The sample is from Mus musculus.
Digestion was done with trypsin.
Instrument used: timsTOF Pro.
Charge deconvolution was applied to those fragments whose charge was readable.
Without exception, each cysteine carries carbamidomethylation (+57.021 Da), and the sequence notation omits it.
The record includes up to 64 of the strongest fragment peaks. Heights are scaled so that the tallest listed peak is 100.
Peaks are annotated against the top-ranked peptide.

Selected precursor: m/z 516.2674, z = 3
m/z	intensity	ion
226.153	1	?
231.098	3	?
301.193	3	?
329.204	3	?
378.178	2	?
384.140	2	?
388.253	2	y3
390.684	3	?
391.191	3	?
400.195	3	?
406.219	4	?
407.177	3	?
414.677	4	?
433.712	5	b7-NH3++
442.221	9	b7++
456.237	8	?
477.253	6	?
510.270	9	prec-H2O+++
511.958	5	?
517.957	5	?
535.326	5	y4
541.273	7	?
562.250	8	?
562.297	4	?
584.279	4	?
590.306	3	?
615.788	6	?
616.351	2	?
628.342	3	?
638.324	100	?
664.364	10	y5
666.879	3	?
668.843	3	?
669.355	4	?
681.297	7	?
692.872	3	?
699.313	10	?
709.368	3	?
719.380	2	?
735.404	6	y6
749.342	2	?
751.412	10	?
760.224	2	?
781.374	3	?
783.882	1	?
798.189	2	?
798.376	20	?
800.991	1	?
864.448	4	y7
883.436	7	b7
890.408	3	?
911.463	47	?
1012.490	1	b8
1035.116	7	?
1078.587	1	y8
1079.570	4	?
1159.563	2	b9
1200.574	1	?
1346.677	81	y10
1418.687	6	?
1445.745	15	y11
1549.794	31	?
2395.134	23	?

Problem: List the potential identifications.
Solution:
1. TVMHK[+86.0368]EAEFLQK (confidence 90%)

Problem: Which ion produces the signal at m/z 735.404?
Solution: The annotation at m/z 735.404 is y6, which stands for the last 6 residues (AEFLQK), charge 1+.

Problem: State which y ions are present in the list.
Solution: y3, y4, y5, y6, y7, y8, y10 and y11.